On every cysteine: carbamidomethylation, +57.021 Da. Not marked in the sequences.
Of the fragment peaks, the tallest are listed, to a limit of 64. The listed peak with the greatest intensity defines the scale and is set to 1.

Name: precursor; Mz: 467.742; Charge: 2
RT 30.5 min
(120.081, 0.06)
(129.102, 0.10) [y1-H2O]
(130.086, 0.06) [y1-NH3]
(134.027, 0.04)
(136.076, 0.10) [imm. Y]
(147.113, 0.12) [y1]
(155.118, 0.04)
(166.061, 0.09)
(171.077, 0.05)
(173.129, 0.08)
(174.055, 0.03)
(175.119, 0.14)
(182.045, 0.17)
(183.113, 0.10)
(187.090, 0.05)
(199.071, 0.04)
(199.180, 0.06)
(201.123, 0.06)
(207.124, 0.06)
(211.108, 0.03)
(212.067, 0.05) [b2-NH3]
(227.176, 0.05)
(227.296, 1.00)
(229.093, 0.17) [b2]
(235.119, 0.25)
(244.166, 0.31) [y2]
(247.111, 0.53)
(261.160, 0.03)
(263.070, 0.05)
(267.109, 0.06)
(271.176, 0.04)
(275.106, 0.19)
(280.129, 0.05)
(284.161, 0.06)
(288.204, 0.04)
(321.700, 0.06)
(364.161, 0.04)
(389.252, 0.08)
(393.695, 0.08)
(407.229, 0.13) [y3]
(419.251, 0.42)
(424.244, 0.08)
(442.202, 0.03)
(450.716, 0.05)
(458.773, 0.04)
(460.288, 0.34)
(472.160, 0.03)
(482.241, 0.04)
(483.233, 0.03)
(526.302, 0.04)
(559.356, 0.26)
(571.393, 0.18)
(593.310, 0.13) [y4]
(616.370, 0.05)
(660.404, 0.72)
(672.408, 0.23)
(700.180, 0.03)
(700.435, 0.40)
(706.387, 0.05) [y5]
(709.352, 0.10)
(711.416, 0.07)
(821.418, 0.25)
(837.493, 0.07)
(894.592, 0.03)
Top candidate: NNIWYPK [90%]
Molecular formula: C45H63N11O11
Monoisotopic mass: 933.4709 Da
Protein: P2X purinoceptor 4 (P2RX4, Q99571)
Protein's organism: Homo sapiens
Residues whose order the peaks leave open: none

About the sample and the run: Biological source: Homo sapiens. The digestion used trypsin. The instrument was Orbitrap Exploris 480, and the fragmentation method was HCD.